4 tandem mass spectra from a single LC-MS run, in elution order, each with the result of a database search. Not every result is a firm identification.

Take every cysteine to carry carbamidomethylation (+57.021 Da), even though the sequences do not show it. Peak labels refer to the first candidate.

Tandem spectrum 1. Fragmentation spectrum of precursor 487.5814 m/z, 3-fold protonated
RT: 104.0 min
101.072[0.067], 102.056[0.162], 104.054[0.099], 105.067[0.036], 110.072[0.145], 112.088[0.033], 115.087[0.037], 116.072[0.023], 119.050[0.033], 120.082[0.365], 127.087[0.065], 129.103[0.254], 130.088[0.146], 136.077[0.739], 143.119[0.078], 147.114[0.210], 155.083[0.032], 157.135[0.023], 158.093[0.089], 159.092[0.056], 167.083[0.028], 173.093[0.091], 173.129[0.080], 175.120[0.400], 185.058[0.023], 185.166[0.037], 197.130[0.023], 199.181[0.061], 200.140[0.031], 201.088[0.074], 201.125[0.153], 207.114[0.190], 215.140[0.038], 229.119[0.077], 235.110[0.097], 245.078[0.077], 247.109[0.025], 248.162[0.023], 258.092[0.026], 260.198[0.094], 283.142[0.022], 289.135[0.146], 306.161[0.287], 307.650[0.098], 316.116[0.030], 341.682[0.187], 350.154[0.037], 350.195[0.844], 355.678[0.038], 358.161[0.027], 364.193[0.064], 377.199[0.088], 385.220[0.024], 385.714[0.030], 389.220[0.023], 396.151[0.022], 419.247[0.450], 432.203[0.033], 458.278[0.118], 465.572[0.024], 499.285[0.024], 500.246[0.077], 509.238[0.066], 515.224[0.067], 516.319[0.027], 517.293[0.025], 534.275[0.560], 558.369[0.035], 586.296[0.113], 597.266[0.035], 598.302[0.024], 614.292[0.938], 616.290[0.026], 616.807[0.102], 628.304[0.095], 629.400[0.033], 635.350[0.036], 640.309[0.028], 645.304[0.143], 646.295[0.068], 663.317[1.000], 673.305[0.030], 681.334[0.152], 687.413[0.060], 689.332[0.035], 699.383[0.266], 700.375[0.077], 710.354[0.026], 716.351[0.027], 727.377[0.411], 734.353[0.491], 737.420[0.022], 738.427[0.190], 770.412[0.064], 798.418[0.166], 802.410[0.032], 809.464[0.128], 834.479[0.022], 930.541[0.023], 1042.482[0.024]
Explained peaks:
175.120 y1
306.161 y2
419.247 y3
534.275 y4
663.317 y5
734.353 y6
616.807 y10^2+
681.334 y11^2+
229.119 b2
385.220 b3
500.246 b4
614.292 b5
307.650 b5^2+
727.377 b6
364.193 b6^2+
798.418 b7
1042.482 b9
158.093 y1-NH3
289.135 y2-NH3
645.304 y5-H2O
646.295 y5-NH3
716.351 y6-H2O
597.266 b5-NH3
710.354 b6-NH3
355.678 b6-NH3^2+
201.125 a2
586.296 a5
699.383 a6
173.093 int. AE-CO
201.088 int. AE
245.078 int. ED
316.116 int. AED
358.161 int. EDI
515.224 int. ERDN
102.056 immonium E
104.054 immonium M
112.088 immonium R-NH3
Suggested sequence: VERDNLAEDIMR
Reliability: very high, 99%
Mods: none | Molecular formula: C59H101N19O22S | Calculated monoisotopic mass: 1459.7089 Da | Source protein: Vimentin (VIM, P08670) | Residues whose order the peaks leave open: none

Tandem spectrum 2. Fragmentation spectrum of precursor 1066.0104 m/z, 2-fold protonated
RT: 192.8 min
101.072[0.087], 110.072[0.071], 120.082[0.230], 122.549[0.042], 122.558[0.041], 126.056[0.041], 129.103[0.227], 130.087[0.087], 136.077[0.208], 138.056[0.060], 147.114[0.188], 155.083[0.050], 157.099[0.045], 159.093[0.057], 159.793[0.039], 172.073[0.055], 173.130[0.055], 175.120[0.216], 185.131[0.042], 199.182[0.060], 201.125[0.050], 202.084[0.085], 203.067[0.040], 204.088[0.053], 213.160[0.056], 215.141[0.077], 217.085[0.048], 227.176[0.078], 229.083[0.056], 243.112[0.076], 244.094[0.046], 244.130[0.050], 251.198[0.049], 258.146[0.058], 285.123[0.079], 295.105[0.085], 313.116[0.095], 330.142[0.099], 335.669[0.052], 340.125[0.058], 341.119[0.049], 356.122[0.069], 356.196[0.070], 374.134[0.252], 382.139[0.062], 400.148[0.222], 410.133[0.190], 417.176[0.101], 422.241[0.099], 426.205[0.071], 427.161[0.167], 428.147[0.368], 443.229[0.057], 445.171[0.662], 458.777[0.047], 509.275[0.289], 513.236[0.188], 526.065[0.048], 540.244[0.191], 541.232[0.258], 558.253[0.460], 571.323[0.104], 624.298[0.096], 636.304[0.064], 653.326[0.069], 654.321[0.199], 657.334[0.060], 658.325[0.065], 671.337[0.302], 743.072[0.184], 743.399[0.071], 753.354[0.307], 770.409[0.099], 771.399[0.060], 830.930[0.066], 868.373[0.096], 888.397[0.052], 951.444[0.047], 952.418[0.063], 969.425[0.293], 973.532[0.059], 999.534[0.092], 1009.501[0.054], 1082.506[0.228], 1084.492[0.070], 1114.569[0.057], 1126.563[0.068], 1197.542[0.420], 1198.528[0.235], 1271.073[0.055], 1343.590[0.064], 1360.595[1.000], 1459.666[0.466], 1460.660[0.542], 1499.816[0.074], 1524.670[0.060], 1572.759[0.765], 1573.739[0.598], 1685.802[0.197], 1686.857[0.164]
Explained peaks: none made
Suggested sequence: unknown

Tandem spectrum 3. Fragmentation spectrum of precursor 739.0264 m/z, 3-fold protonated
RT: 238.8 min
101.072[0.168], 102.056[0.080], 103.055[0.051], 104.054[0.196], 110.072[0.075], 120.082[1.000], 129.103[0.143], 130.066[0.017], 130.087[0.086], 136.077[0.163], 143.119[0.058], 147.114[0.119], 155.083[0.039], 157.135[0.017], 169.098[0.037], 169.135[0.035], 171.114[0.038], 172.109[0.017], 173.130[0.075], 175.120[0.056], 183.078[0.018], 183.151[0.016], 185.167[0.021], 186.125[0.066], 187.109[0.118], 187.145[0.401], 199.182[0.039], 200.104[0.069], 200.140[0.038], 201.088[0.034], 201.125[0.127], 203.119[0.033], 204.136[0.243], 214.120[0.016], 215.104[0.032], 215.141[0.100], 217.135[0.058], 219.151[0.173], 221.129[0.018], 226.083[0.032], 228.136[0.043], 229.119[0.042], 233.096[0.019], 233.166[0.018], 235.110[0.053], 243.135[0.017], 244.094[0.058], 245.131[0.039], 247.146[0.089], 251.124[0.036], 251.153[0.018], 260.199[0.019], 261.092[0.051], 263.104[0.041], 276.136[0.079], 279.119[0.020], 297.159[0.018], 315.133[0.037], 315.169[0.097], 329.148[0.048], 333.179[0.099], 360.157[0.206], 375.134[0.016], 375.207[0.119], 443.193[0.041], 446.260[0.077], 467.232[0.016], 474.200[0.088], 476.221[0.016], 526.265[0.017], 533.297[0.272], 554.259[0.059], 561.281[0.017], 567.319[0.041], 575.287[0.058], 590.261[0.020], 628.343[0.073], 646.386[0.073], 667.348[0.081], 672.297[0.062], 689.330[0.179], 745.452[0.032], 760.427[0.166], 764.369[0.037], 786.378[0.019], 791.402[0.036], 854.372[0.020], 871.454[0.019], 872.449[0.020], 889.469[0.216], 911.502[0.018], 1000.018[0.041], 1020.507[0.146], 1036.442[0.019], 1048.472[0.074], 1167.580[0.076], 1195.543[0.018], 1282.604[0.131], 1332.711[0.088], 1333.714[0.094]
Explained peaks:
147.114 y1
204.136 y2
333.179 y3
446.260 y4
533.297 y5
646.386 y6
760.427 y7
889.469 y8
1020.507 y9
1167.580 y10
1282.604 y11
247.146 b2
375.207 b3
575.287 b5
689.330 b6
786.378 b7
1048.472 b9
1195.543 b10
129.103 y1-H2O
130.087 y1-NH3
186.125 y2-H2O
187.109 y2-NH3
315.169 y3-H2O
871.454 y8-H2O
872.449 y8-NH3
672.297 b6-NH3
219.151 a2
172.109 int. QA-CO
173.130 int. IS-CO
183.078 int. AE-H2O
200.104 int. QA
200.140 int. NI-CO
201.088 int. AE
201.125 int. IS
215.141 int. LE-CO
217.135 int. PF-CO
226.083 int. EN-H2O
228.136 int. NI
233.096 int. ME-CO
235.110 int. FD-CO
243.135 int. LE
244.094 int. EN
245.131 int. PF
251.124 int. FM-CO
261.092 int. ME
263.104 int. FD
276.136 int. FQ
279.119 int. FM
315.133 int. AEN
329.148 int. QAE
360.157 int. PFD
375.134 int. MEN
443.193 int. QAEN
474.200 int. NPFD
101.072 immonium Q
102.056 immonium E
104.054 immonium M
120.082 immonium F
Suggested sequence: VFQAENPFDFMENISLEGK
Reliability: high, 90%
Mods: none | Molecular formula: C100H147N23O32S | Calculated monoisotopic mass: 2214.0303 Da | Residues whose order the peaks leave open: V1-F2, A4-E5

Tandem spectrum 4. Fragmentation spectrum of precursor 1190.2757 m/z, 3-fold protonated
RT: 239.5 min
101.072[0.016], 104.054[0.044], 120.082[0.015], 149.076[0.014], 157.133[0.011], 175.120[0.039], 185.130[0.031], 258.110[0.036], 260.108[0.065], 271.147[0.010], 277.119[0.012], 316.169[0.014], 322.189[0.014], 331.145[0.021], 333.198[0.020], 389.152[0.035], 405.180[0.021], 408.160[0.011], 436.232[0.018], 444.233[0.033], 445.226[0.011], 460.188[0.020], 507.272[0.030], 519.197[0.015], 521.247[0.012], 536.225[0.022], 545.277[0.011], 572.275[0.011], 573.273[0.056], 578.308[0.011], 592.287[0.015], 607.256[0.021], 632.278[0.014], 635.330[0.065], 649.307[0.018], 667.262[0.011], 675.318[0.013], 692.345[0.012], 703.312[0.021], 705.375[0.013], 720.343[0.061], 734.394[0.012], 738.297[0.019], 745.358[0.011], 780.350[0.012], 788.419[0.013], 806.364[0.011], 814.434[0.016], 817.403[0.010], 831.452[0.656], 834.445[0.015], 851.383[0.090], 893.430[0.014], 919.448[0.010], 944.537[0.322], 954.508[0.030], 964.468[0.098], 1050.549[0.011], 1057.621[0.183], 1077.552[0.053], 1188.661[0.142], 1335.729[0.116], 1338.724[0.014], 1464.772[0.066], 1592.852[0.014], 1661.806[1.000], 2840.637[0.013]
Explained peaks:
175.120 y1
322.189 y2
436.232 y3
507.272 y4
578.308 y5
635.330 y6
734.394 y7
831.452 y8
944.537 y9
1057.621 y10
1188.661 y11
1335.729 y12
1464.772 y13
954.508 y17^2+
814.434 y8-NH3
157.133 int. LA-CO
185.130 int. LA
258.110 int. QE
260.108 int. MQ
277.119 int. EF
316.169 int. PAF
331.145 int. AMQ
389.152 int. MQE
405.180 int. QEF
408.160 int. EFM
444.233 int. LAMQ
460.188 int. AMQE
521.247 int. EFMI
101.072 immonium Q
104.054 immonium M
120.082 immonium F
Suggested sequence: PVPAFNVIN[Deamidated]GGSHAGNKLAMQEFMILPVGAANFR
Reliability: low, 50%
Also possible: PVPAFNVINGGSHAGN[Deamidated]KLAMQEFMILPVGAANFR (very low, 15%); PVPAFN[Deamidated]VINGGSHAGNKLAMQEFMILPVGAANFR (very low, 15%); PVPAFNVINGGSHAGNKLAMQEFMILPVGAANFR picked at isotope +1 (very low, 5%)
Source protein: Alpha-enolase (ENO1, P06733)

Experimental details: Sample species: Homo sapiens. Recorded for this sample: material: cell line; strain: TYKNU. Fragment ions were generated by HCD.